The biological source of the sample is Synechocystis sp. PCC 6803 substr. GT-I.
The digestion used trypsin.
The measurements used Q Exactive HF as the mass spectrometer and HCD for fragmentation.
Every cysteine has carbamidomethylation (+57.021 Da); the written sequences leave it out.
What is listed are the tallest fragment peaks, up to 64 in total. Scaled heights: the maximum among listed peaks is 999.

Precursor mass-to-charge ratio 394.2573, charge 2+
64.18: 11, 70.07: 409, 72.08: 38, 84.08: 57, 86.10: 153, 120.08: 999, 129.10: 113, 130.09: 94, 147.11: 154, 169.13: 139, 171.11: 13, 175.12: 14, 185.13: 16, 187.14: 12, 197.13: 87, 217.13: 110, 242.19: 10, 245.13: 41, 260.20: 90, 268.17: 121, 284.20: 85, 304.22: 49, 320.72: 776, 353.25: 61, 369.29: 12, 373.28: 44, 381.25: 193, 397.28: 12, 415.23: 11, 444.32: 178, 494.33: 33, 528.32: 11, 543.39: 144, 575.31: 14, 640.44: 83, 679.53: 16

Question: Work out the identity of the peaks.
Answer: imm(F) = 120.08; y6^2 = 320.72; imm(P) = 70.07; int. PVAL = 381.25; y4 = 444.32; y1 = 147.11; imm(L/I) = 86.10; y5 = 543.39; int. PV-CO = 169.13; int. PVA = 268.17; y1-H2O = 129.10; a2 = 217.13; y1-NH3 = 130.09; y2 = 260.20; int. PV = 197.13; int. VAL = 284.20; y6 = 640.44; imm(K-NH3) = 84.08; y3 = 373.28; b2 = 245.13; imm(V) = 72.08; int. PVALI = 494.33; int. AL = 185.13; int. VA = 171.11; int. VALI = 397.28; b4 = 415.23; b5 = 528.32; y2-H2O = 242.19

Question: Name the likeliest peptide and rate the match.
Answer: {"FPVALIK": 0.99}